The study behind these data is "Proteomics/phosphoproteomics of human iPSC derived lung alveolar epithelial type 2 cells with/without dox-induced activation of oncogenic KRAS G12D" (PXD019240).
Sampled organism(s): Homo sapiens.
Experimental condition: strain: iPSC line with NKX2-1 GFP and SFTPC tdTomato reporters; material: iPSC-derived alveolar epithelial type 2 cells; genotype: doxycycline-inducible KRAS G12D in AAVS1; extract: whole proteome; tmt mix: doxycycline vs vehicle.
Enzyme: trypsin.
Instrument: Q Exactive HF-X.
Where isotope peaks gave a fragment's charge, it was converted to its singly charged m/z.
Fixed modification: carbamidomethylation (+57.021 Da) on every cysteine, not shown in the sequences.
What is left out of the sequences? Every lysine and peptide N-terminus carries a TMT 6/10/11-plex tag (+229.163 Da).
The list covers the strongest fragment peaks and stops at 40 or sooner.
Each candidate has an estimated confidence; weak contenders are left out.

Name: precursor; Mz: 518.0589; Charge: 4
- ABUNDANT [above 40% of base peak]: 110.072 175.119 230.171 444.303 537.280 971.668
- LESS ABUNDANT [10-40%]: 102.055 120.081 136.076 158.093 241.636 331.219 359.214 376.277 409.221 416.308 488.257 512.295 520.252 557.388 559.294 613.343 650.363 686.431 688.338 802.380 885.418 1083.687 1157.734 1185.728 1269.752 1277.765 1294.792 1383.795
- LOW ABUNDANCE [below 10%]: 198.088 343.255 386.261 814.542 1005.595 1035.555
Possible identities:
1. TLIENGEKITSLHR - 99%
Modified residues: only the fixed ones; Elemental formula: C85[13C]8H159N23[15N]2O27; Theoretical neutral mass: 2068.2046 Da; Matched intensity: 50%; Cleavages seen: 9 of 13; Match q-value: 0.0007; Measured neutral mass: 2068.206 Da; Order taken from the database: G6-E7, K8-I9, S11-H13
Peak assignments: 102.055 is Imm-E | 110.072 is Imm-H | 158.093 is y1-17 | 175.119 is y1 | 230.171 is intact tag | 331.219 is b1 | 416.308 is a2 | 444.303 is b2 | 512.295 is y4 | 557.388 is b3 | 613.343 is y5 | 686.431 is b4 | 1083.687 is y7 | 1269.752 is y9 | 1383.795 is y10